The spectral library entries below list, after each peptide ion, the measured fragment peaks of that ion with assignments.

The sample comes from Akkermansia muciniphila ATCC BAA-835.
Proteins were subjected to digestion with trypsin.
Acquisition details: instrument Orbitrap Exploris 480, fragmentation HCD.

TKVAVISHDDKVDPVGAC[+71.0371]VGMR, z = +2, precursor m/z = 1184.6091
- 106.72   4%
- 131.61   4%
- 131.63   10%
- 131.67   6%
- 131.68   17%
- 131.73   3%
- 131.74   7%
- 175.12   5% y1
- 230.15   4% b2
- 327.20   2%
- 329.22   3% b3
- 363.18   4% y3
- 383.27   2% internal VAVI
- 398.27   2% internal KVAV
- 400.25   5% b4
- 426.27   4%
- 462.25   2% y4
- 471.33   3% a5
- 499.32   11% b5
- 513.34   2%
- 539.35   2%
- 584.41   3% a6
- 612.41   14% b6
- 636.29   4% y5
- 699.44   6% b7
- 707.33   2% y6
- 764.35   8% y7
- 797.34   2%
- 808.50   3% a8
- 818.49   2% b8-H2O
- 835.40   2% y15²⁺
- 836.50   8% b8
- 878.91   3% y16²⁺
- 910.43   2%
- 935.45   4% y17²⁺
- 951.53   11% b9
- 960.48   100% y9
- 984.99   6% y18²⁺
- 1020.51   8% y19²⁺
- 1066.55   11% b10
- 1070.04   5% y20²⁺
- 1070.53   7%
- 1075.50   14% y10
- 1149.59   2%
- 1162.60   4%
- 1167.59   2%
- 1174.57   5% y11
- 1175.60   15% prec-H2O²⁺
- 1176.10   26% prec-NH3²⁺
- 1177.08   4%
- 1194.65   5% b11
- 1275.71   4% b12-H2O
- 1293.72   5% b12
- 1302.66   12% y12
- 1390.73   2% b13-H2O
- 1408.75   46% b13
- 1417.70   7% y13
- 1532.73   6% y14
- 1604.87   2% b15
- 1669.78   7% y15
- 1670.75   6%
- 1756.82   11% y16
- 1757.80   9%
- 1869.89   3% y17
P(correct): 90%